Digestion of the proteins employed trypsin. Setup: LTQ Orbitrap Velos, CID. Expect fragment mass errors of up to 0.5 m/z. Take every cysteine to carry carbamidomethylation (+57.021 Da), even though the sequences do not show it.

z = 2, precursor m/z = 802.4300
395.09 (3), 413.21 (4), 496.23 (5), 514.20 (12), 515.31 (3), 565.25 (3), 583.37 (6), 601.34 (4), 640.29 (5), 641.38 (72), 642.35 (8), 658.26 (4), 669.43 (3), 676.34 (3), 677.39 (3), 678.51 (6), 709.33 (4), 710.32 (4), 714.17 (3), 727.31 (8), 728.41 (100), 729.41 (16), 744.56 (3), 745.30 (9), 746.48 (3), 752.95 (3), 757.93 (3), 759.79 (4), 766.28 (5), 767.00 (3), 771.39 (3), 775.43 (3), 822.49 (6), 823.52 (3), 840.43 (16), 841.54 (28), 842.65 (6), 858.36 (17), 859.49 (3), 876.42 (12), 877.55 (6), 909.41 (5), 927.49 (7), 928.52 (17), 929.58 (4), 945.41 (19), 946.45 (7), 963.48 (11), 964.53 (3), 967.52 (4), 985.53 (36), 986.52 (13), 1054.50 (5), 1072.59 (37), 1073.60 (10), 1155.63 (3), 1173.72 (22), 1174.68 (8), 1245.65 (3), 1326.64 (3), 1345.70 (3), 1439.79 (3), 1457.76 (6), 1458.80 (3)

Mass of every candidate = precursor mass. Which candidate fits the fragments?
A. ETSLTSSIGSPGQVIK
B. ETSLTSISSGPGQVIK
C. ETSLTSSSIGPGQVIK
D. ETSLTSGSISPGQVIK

D = ETSLTSGSISPGQVIK.

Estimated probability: 0.99
Labelled peaks:
641.38 y6
728.41 y7
841.54 y8
928.52 y9
985.53 y10
1072.59 y11
1173.72 y12
676.34 b7
876.42 b9
963.48 b10
1245.65 b13
967.52 y10-H2O
1054.50 y11-H2O
1155.63 y12-H2O
413.21 b4-H2O
514.20 b5-H2O
601.34 b6-H2O
658.26 b7-H2O
745.30 b8-H2O
858.36 b9-H2O
945.41 b10-H2O
1326.64 b14-H2O
1439.79 b15-H2O
515.31 b5-H2O M+1
642.35 y6 M+1
729.41 y7 M+1
746.48 b8-H2O M+1
842.65 y8 M+1
859.49 b9-H2O M+1
877.55 b9 M+1
929.58 y9 M+1
946.45 b10-H2O M+1
964.53 b10 M+1
986.52 y10 M+1
1073.60 y11 M+1
1174.68 y12 M+1